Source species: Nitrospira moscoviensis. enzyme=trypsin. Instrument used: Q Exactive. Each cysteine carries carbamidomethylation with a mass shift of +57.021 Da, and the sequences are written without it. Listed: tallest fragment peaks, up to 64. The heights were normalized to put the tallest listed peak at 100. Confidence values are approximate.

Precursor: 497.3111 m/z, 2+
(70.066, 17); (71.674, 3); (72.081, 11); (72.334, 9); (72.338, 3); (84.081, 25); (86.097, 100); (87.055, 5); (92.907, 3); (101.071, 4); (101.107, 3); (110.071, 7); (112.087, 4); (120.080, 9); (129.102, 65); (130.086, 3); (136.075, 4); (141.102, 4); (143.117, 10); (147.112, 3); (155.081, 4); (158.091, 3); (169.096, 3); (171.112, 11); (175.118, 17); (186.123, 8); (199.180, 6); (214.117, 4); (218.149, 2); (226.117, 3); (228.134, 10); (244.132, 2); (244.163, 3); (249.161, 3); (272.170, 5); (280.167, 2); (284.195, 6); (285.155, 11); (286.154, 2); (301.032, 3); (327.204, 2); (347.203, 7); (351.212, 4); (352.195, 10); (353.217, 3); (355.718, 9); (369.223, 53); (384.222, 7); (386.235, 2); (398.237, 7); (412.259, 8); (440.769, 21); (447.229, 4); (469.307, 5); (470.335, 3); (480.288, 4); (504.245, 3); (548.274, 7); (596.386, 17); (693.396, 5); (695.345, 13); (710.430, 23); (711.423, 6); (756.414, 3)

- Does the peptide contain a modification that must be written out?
  The answer is no.

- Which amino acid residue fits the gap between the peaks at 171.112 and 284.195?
  Here the gap is 113.083, a match for leucine or isoleucine (L/I) with its residue mass of 113.084.

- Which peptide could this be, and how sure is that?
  {"LGLNVKPPR": 0.99}

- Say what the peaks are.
  y1+ +R = 175.118, y2+ +P = 272.170, y3+ +P = 369.223, y4++ +K = 249.161, y5+ +V = 596.386, y6+ +N = 710.430, y6++ = 355.718, y7++ +L = 412.259, y8++ +G = 440.769, b2+ +LG = 171.112, b3+ +L = 284.195, b4+ +N = 398.237, y1-NH3+ = 158.091, y3-H2O+ = 351.212, y3-NH3+ = 352.195, y6-NH3+ = 693.396, y6-NH3++ = 347.203, b7-NH3++ = 353.217, a2+ = 143.117, internal NV-CO = 186.123, internal NV = 214.117, internal LN = 228.134, internal GLN = 285.155, internal GLNV = 384.222, immonium P = 70.066, immonium V = 72.081, immonium K-NH3 = 84.081, immonium L/I = 86.097, immonium N = 87.055, immonium K = 101.107, immonium R-NH3 = 112.087

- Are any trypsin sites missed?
  It has none.

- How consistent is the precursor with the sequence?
  The calculated m/z is 497.3138, so the error is -5.5 ppm.

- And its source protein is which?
  Putative Deoxyhypusine synthase (NITMOv2_4302, A0A0K2GII3), residues 290 to 298.